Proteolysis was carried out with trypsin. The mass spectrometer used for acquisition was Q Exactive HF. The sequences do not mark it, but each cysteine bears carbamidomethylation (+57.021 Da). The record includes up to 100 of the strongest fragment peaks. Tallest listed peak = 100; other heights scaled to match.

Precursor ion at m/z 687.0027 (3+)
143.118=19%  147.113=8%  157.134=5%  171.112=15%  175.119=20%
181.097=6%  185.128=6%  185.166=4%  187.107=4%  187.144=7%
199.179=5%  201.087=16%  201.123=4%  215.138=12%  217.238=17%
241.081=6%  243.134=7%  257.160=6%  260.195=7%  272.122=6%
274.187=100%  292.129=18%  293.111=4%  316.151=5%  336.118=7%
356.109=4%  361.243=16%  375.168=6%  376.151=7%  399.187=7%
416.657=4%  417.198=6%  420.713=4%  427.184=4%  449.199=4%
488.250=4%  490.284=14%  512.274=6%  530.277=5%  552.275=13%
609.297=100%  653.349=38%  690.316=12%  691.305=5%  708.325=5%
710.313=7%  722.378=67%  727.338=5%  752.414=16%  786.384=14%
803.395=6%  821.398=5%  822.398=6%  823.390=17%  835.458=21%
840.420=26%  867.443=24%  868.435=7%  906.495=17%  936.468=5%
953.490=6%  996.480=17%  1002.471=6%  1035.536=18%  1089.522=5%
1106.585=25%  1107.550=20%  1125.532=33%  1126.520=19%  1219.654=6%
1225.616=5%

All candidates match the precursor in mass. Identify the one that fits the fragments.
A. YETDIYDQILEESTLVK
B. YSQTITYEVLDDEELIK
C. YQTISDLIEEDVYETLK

Pick C, YQTISDLIEEDVYETLK. Ion types: b and y; matched: 2 for A, 3 for B and 12 for C.

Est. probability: 90%
Peak assignments:
| m/z | ion |
|---|---|
| 147.113 | y1 |
| 260.195 | y2 |
| 292.129 | b2 |
| 316.151 | ISD internal |
| 361.243 | y3 |
| 375.168 | b3-H2O |
| 376.151 | b3-NH3 |
| 417.198 | TISD internal |
| 488.250 | b4-H2O |
| 490.284 | y4 |
| 653.349 | y5 |
| 690.316 | b6-H2O |
| 708.325 | b6 |
| 752.414 | y6 |
| 803.395 | b7-H2O |
| 821.398 | b7 |
| 822.398 | b7 M+1 |
| 867.443 | y7 |
| 996.480 | y8 |
| 1125.532 | y9 |
Likely interfering peptide: AVDNVNNIIAEALIGYDVR/3 at m/z 687.03, with b2 171.112, y1 175.119, y2 274.187, y4 552.275, y5 609.297, y6 722.378, b7 727.338, y7 835.458, b8 840.420, y8 906.495, y9 1035.536, y10 1106.585